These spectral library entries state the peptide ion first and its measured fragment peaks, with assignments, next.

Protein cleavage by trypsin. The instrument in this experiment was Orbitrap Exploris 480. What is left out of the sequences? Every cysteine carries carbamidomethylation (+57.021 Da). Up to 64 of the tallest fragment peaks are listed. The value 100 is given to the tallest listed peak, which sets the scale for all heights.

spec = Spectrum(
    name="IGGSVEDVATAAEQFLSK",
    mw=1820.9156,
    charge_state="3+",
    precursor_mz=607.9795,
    m_z=[822.435, 658.304, 893.472, 751.398, 994.520, 911.448, 1047.545, 757.371, 234.145, 622.356, 494.297, 1065.557, 640.293, 347.229, 657.283, 173.092, 145.097, 1261.647, 1390.689, 171.113, 644.287, 545.221, 982.482, 733.386, 605.331, 283.141, 476.213, 120.081, 739.360, 543.276, 301.151, 527.208, 344.145, 147.113, 201.087, 155.081, 828.408, 1146.620, 626.277, 414.235, 405.177, 715.325, 129.102, 430.193, 187.108, 387.164, 226.119, 810.399, 346.139, 622.284, 258.109, 315.166, 245.077, 488.199, 143.081, 509.282, 130.086, 396.224, 297.156, 431.261, 976.510, 604.344, 115.086, 240.099],
    intensity=[100, 63, 53, 52, 44, 35, 33, 25, 24, 23, 23, 23, 16, 16, 15, 15, 15, 13, 13, 11, 10, 9, 9, 9, 9, 9, 9, 8, 8, 8, 8, 8, 8, 8, 7, 7, 7, 7, 7, 7, 7, 6, 6, 6, 6, 6, 5, 5, 5, 5, 5, 5, 5, 5, 5, 5, 5, 4, 4, 4, 4, 4, 4, 4],
    ann=["y7", "b7", "y8", "y6", "y9", "b10-18", "y10-18", "b8", "y2", "y5", "y4", "y10", "b7-18", "y3", "", "int AT", "int AT-28", "y12-18", "y13-18", "b2", "", "", "b11-18", "y6-18", "y5-17", "", "int AEQF", "imm(F)", "b8-18", "b6", "int GGSV", "", "int VED", "y1", "int AE", "int AT-18", "b9", "y11-18", "", "b5", "int EQF", "", "y1-18", "", "int SV", "int EQF-18", "", "b9-18", "", "", "int EQ", "b4", "int ED", "", "int AA", "", "y1-17", "b5-18", "b4-18", "", "y9-18", "y5-18", "int AA-28", "int EQ-18"]
)
Confidence: 99%

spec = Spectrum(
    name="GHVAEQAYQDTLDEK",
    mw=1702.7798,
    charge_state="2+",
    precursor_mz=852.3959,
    m_z=[1336.675, 1199.616, 195.088, 110.071, 1473.731, 1086.531, 1410.637, 1445.741, 294.156, 1171.621, 1308.680, 1509.707, 1015.496, 1685.810, 1082.499, 230.114, 902.412, 1011.461, 605.314, 365.193, 720.340, 693.331, 1193.534, 367.172, 656.372, 494.235, 178.061, 1668.752, 1210.559, 349.162, 167.093, 1339.592, 1429.740, 1292.675, 622.294, 275.125, 856.396, 391.182, 848.399, 258.145, 276.158, 831.368, 235.119, 677.300, 1570.788, 1321.587, 247.130, 1319.652, 1058.537, 331.151, 504.272, 1099.481, 147.113, 843.910, 1456.717, 1393.616, 984.448, 504.225, 129.102, 669.342, 1026.551, 987.498, 649.303, 1064.460],
    intensity=[100, 67, 51, 44, 40, 34, 33, 30, 29, 27, 23, 18, 17, 17, 15, 14, 14, 13, 10, 9, 9, 9, 8, 8, 8, 8, 8, 7, 7, 7, 7, 7, 7, 7, 7, 6, 6, 6, 6, 5, 5, 4, 4, 4, 4, 3, 3, 3, 3, 3, 3, 3, 3, 3, 3, 3, 3, 3, 3, 3, 2, 2, 2, 2],
    ann=["", "", "b2", "imm(H)", "", "", "y12", "", "b3", "", "", "y13", "", "", "y9", "", "", "y8", "y5", "b4", "y6", "b7", "y10-17", "", "", "b5", "", "", "y10", "", "a2", "y11", "", "", "b6", "", "b8", "y3", "y7", "y2-18", "y2", "y7-17", "", "", "", "y11-18", "", "", "", "", "y4", "b10", "y1", "", "", "y12-17", "b9", "", "y1-18", "", "", "", "", ""]
)
Confidence: 99%

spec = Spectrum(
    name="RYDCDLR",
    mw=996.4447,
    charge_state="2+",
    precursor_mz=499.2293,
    m_z=[695.317, 129.102, 710.255, 288.203, 175.119, 598.265, 226.119, 110.071, 145.097, 693.229, 120.081, 678.290, 823.426, 638.271, 490.716, 283.140, 435.198, 723.340, 841.348, 687.330, 275.138, 860.401, 998.500, 652.303, 303.214, 600.299, 166.086, 482.169, 232.129, 187.144, 694.334, 197.128, 169.133, 244.129, 158.092, 233.165, 634.292, 563.261, 603.327, 621.243, 535.226, 466.240, 813.401, 497.252, 1135.560, 861.445, 271.177, 112.087, 782.414, 147.113, 831.419, 313.208, 360.192, 823.324, 235.119, 319.107, 501.230, 938.399, 136.076, 806.386, 115.086, 265.130, 310.175, 669.321],
    intensity=[100, 47, 31, 24, 12, 8, 8, 7, 7, 7, 6, 5, 5, 5, 5, 5, 4, 4, 4, 4, 4, 3, 3, 3, 3, 3, 3, 3, 3, 3, 3, 3, 3, 3, 3, 3, 3, 3, 2, 2, 2, 2, 2, 2, 2, 2, 2, 2, 2, 2, 2, 2, 2, 2, 2, 2, 1, 1, 1, 1, 1, 1, 1, 1],
    ann=["", "", "b5", "y2", "y1", "", "", "", "", "b5-17", "", "y5", "", "", "precursor-17^2", "", "b3", "", "y6", "", "", "", "", "", "", "", "", "", "", "", "", "", "", "", "y1-17", "", "", "y4", "", "", "", "", "", "", "", "", "y2-17", "imm(R-17)", "", "", "", "", "", "", "", "", "", "", "imm(Y)", "", "", "", "", ""]
)
Confidence: 98%

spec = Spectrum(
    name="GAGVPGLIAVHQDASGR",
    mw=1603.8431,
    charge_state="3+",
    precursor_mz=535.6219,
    m_z=[1320.700, 940.460, 770.353, 201.123, 1261.586, 1004.479, 804.398, 1053.546, 733.363, 933.442, 1075.517, 1223.647, 869.419, 129.102, 257.161, 268.166, 186.087, 258.109, 586.294, 187.071, 183.113, 633.294, 155.081, 485.246, 915.431, 452.287, 390.210, 229.119, 1166.628, 353.254, 171.113, 348.188, 110.071, 201.088, 381.249, 505.236, 1243.568, 1374.667, 221.129, 300.156, 159.076, 285.156, 329.146, 120.081, 129.066, 551.355, 239.150, 136.076, 424.291, 272.124, 147.113, 822.398, 211.108, 1204.553, 141.066, 402.703, 571.264, 934.433, 467.219, 143.081, 115.087, 940.575, 787.381, 234.144],
    intensity=[100, 64, 59, 44, 36, 35, 35, 34, 31, 30, 29, 28, 28, 26, 25, 24, 22, 21, 19, 18, 18, 16, 15, 14, 14, 13, 11, 10, 10, 9, 8, 7, 7, 7, 6, 6, 6, 6, 6, 5, 5, 5, 5, 5, 5, 5, 5, 5, 5, 4, 4, 4, 4, 4, 4, 4, 4, 3, 3, 3, 3, 3, 3, 3],
    ann=["y13", "y9", "y7", "", "", "", "", "y10", "", "", "", "y12", "y8", "", "a4", "int PGL", "b3", "", "", "", "", "y6", "", "", "", "int PGLIA", "y4", "", "y11", "", "", "", "imm(H)", "", "int PGLI", "y5", "", "", "", "", "", "b4", "", "", "b2", "int PGLIAV", "", "", "", "", "", "", "", "", "", "", "", "", "", "", "", "", "", ""]
)
Confidence: 99%

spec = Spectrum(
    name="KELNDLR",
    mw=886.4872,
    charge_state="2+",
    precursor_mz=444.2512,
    m_z=[888.481, 759.398, 288.203, 630.356, 359.028, 627.393, 129.102, 175.119, 314.201, 136.076, 341.018, 469.281, 436.232, 110.071, 517.272, 427.266, 732.380, 435.739, 257.161, 147.113, 798.495, 600.298, 149.045, 544.261, 643.330, 686.375, 741.389, 158.092, 240.134, 530.341, 615.338, 771.452, 714.370, 223.166, 769.382, 130.086, 120.081, 313.209, 417.257, 504.251, 213.124, 263.648, 371.229, 115.087, 829.430, 260.198, 651.319, 171.113, 583.269, 120.065, 277.646, 742.382, 258.145, 183.149, 167.055, 229.130, 241.119, 435.198, 554.281, 197.129, 342.166, 417.221, 539.355, 324.986],
    intensity=[100, 55, 37, 37, 36, 35, 32, 31, 18, 15, 14, 14, 13, 12, 8, 7, 7, 7, 7, 6, 6, 6, 6, 6, 5, 5, 5, 5, 5, 5, 4, 4, 4, 4, 4, 4, 4, 3, 3, 3, 3, 3, 3, 3, 3, 3, 3, 3, 3, 3, 3, 3, 3, 3, 2, 2, 2, 2, 2, 2, 2, 2, 2, 2],
    ann=["", "y6", "y2", "y5", "", "", "", "y1", "", "", "", "", "", "", "y4", "", "", "precursor-17^2", "", "", "", "b5", "", "", "", "", "y6-18", "y1-17", "b2-18", "", "", "", "", "", "", "", "", "", "", "", "", "", "b3", "", "", "", "", "", "b5-17", "", "", "", "b2", "", "", "", "b2-17", "", "", "", "", "", "", ""]
)
Confidence: 98%